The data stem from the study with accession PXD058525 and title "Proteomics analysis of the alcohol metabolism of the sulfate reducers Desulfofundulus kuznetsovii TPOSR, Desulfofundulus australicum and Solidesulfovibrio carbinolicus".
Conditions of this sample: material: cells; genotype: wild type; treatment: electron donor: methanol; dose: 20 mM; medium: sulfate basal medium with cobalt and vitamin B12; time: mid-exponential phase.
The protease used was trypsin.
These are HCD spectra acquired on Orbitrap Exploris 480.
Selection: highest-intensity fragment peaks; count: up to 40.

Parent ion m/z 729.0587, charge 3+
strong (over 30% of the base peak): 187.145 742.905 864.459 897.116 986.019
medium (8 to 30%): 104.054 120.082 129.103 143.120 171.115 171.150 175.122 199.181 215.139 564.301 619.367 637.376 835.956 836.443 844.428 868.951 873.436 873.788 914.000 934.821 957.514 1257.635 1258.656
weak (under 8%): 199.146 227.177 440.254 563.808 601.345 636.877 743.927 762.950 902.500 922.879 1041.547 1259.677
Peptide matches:
1) TIGSVGWPDLTRPGEPPHLR: 90%
Molecular formula: C98H153N29O28; Mass error: +4.7 ppm; Matched intensity: 54%; Bond coverage: 10 of 19; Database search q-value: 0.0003; Precursor neutral mass: 2184.154 Da
Annotation:
986.019 y(18)^2
187.145 a(2)
864.459 y(15)^2
742.905 y(13)^2
215.139 b(2)
619.367 y(5)
914.000 y(16)^2
957.514 y(17)^2
143.120 internal-IG-CO
175.122 y(1)
835.956 y(14)^2
171.115 internal-IG
637.376 y(11)^2+i
636.877 y(11)^2
1041.547 y(9)-NH3
440.254 b(5)-H2O
902.500 y(8)